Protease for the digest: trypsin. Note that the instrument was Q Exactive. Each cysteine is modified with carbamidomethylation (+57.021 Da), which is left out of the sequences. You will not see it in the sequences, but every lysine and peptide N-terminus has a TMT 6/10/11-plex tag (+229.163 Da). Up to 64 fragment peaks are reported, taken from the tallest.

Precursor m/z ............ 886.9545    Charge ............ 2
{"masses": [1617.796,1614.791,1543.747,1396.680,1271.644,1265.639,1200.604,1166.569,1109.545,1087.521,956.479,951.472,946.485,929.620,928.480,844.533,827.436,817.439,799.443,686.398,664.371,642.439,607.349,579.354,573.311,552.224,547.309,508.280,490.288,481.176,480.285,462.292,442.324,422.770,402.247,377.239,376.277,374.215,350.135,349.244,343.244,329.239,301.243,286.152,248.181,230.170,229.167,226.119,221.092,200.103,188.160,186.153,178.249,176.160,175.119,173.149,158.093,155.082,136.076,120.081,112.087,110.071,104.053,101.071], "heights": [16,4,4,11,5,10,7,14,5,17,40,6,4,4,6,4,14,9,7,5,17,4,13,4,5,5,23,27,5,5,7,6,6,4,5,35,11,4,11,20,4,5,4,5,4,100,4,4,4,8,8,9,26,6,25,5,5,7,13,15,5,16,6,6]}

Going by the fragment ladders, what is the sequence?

The precursor ion at m/z 886.9545 carries charge 2+, so its neutral mass is 1771.894 Da.

The y series goes from the C-terminus, and its starting value is water plus a proton (19.018):
y1 175.119: +156.101 = R
y3 374.215: +199.096 = a mass that would fit A + Q
y5 573.311: +199.096 = a mass that would fit A + Q
y6 686.398: +113.087 = L/I
y7 817.439: +131.041 = M
y8 946.485: +129.046 = E
y9 1109.545: +163.060 = Y
y10 1166.569: +57.024 = G
y11 1265.639: +99.070 = V
y12 1396.680: +131.041 = M
Delta (MH+ - last y): 376.22 = F with the terminal +229.16

b series from the N-terminal end, starting value H+ (1.007):
b1 377.239: +376.232 = F with the terminal +229.16
b2 508.280: +131.041 = M
b3 607.349: +99.069 = V
b4 664.371: +57.022 = G
b5 827.436: +163.065 = Y
b6 956.479: +129.043 = E
b7 1087.521: +131.042 = M
b8 1200.604: +113.083 = L/I
b9 1271.644: +71.040 = A

Between the cleavages of b 1271.644 and y 374.215, by the precursor mass: 128.05 = Q

Partial sequence: FMVGYEMLAQ[gap 199.096]R. I and L are not distinguished.

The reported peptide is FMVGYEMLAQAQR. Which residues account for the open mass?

AQ accounts for the 199.096 gap (calc. 199.096).
The peptide's calculated mass is 1771.895 Da.

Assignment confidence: 99%
Peak annotations: Imm-Q 101.071; Imm-M 104.053; Imm-R-NH3 112.087; Imm-F 120.081; Imm-Y 136.076; y1-NH3 158.093; y1 175.119; internal-AQ 200.103; internal-GY 221.092; tag ion 230.170; y2-NH3 286.152; a1 349.244; internal-GYE 350.135; y3 374.215; b1 377.239; a2 480.285; internal-GYEM 481.176; b2 508.280; y5 573.311; a3 579.354; b3 607.349; b4 664.371; y6 686.398; a5 799.443; y7 817.439; b5 827.436; y8-H2O 928.480; y8 946.485; b6 956.479; b7 1087.521; y9 1109.545; y10 1166.569; b8 1200.604; y11 1265.639; b9 1271.644; y12 1396.680